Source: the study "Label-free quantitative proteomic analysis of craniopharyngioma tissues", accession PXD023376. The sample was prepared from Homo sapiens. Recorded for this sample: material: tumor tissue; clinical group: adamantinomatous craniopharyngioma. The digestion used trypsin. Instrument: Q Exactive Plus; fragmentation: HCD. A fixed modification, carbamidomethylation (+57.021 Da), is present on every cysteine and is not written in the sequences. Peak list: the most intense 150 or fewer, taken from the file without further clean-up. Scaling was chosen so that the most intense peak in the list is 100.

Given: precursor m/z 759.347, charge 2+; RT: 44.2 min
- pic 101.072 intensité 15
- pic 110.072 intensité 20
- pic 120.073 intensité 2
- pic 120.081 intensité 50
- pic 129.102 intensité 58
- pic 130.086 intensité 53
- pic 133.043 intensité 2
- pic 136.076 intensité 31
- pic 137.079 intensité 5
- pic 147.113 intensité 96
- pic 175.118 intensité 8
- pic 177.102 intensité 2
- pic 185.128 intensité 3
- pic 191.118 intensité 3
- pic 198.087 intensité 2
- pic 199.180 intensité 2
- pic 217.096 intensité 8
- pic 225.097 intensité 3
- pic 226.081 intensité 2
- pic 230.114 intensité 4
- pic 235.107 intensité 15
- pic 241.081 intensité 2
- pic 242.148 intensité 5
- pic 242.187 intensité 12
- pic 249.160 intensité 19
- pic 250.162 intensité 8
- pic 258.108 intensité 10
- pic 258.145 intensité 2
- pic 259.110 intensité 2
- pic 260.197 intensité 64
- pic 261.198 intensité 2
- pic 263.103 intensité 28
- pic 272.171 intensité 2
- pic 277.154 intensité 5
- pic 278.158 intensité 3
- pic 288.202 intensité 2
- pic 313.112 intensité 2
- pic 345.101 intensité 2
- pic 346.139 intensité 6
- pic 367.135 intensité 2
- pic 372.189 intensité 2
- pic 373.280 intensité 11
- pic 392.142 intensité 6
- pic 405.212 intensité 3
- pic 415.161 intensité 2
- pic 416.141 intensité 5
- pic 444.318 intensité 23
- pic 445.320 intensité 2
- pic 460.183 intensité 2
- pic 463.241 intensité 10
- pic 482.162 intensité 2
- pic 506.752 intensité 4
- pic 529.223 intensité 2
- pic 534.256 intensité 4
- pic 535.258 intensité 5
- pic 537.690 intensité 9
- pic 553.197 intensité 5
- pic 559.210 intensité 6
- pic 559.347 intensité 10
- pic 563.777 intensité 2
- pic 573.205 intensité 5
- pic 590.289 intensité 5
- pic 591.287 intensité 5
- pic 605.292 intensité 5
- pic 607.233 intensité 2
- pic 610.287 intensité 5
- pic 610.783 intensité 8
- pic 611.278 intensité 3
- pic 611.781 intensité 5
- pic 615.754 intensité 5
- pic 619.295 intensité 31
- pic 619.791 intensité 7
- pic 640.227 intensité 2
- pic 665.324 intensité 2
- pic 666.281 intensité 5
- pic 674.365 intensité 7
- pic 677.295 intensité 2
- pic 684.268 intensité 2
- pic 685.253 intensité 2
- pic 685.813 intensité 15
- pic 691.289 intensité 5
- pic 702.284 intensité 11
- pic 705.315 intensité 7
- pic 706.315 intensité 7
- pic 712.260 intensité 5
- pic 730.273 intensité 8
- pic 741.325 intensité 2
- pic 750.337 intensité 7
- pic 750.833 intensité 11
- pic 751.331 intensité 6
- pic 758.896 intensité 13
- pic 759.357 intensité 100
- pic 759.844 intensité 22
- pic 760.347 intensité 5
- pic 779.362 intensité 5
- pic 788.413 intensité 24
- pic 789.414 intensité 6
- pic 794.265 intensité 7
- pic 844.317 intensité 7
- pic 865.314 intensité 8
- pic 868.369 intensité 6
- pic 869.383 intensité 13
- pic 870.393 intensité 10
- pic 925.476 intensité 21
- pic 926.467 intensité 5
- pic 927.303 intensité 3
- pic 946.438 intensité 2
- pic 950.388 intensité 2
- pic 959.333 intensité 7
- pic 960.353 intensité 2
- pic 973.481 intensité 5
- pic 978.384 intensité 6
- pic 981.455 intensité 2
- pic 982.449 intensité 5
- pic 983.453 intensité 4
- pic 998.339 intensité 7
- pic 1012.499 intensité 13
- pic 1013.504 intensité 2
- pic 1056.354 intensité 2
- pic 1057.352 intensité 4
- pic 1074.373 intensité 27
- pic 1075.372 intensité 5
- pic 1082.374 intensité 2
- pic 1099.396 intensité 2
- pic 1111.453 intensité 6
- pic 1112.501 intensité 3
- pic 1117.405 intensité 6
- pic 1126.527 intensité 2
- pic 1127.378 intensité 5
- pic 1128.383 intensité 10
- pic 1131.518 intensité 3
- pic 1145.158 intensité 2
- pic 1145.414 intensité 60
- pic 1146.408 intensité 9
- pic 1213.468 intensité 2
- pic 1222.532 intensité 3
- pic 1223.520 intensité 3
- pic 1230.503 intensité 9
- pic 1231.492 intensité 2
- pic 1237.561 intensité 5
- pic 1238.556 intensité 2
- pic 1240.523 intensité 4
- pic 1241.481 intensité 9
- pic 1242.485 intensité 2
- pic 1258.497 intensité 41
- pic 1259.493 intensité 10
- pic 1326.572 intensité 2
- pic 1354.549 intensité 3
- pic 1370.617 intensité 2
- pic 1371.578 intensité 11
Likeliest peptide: FDT(+27.99)NSHNDDALLK
Certainty: 90%
Next best: nothing close
PTMs: formylation on T3; Formula: C64H96N18O25; Calculated monoisotopic mass: 1516.6794 Da; Matched intensity: 63%; Cleavages seen: 12 of 12; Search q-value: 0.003; Source protein: Somatotropin (GH1, P01241); Protein's organism: Homo sapiens; Observed mass: 1516.679 Da
Fragment assignments: 147.113 = y1 | 260.197 = y2 | 373.280 = y3 | 444.318 = y4 | 559.347 = y5 | 674.365 = y6 | 788.413 = y7 | 925.476 = y8 | 463.241 = y8 2+ | 1012.499 = y9 | 506.752 = y9 2+ | 1126.527 = y10 | 563.777 = y10 2+ | 1370.617 = y12 | 685.813 = y12 2+ | 263.103 = b2 | 392.142 = b3 | 730.273 = b6 | 844.317 = b7 | 959.333 = b8 | 1074.373 = b9 | 537.690 = b9 2+ | 1145.414 = b10 | 573.205 = b10 2+ | 1258.497 = b11 | 1371.578 = b12 | 129.102 = y1-H2O | 130.086 = y1-NH3 | 242.187 = y2-H2O | 1237.561 = y11-H2O | 619.295 = y11-H2O 2+ | 712.260 = b6-H2O | 1056.354 = b9-H2O | 1057.352 = b9-NH3 | 1127.378 = b10-H2O | 1128.383 = b10-NH3 | 1241.481 = b11-NH3 | 1354.549 = b12-NH3 | 677.295 = b12-H2O 2+ | 235.107 = a2 | 702.284 = a6 | 1230.503 = a11 | 750.337 = precursor-H2O 2+ | 750.833 = precursor-NH3 2+ | 185.128 = int(AL) | 225.097 = int(SH) | 345.101 = int(NDD) | 367.135 = int(HND) | 416.141 = int(NDDA) | 482.162 = int(HNDD) | 110.072 = imm H | 120.081 = imm F | 261.198 = y2 iso1 | 445.320 = y4 iso1 | 751.331 = precursor-NH3 2+ iso1 | 789.414 = y7 iso1 | 1013.504 = y9 iso1 | 1075.372 = b9 iso1 | 1146.408 = b10 iso1 | 1238.556 = y11-H2O iso1 | 1242.485 = b11-NH3 iso1 | 1259.493 = b11 iso1